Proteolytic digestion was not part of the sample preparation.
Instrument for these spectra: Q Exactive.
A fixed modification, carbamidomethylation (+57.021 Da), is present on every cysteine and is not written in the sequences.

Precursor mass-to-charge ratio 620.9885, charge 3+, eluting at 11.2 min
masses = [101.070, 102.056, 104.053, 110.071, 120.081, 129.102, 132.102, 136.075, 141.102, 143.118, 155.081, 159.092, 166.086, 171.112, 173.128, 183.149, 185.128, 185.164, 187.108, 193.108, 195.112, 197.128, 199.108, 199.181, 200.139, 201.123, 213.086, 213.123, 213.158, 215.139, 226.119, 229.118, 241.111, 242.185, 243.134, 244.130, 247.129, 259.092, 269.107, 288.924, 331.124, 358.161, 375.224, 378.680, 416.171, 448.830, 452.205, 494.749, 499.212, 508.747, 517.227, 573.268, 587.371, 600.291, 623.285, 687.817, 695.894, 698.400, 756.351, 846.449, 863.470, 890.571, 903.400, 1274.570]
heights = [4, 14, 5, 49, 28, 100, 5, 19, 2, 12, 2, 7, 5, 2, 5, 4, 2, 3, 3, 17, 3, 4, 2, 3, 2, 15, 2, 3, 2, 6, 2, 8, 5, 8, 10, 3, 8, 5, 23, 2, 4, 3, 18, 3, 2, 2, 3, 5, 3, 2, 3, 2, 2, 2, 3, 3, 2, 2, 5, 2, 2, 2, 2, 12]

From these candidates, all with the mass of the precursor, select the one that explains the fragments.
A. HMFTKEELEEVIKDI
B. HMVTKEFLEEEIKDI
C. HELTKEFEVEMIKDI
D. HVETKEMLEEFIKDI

(A)
Matched b and y fragment ions: 12 for A, 4 for B, 3 for C and 3 for D.

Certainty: 99%
Marked peaks: 102.056: imm. E, 104.053: imm. M, 110.071: imm. H, 120.081: imm. F, 132.102: y1, 229.118: y2-H2O, 241.111: a2, 247.129: y2, 269.107: b2, 358.161: int. EEV, 375.224: y3, 378.680: b6-H2O++, 416.171: b3, 452.205: b7++, 499.212: b4-H2O, 508.747: b8++, 517.227: b4, 573.268: b9++, 587.371: y5, 756.351: b6-H2O, 903.400: b7, 1274.570: b10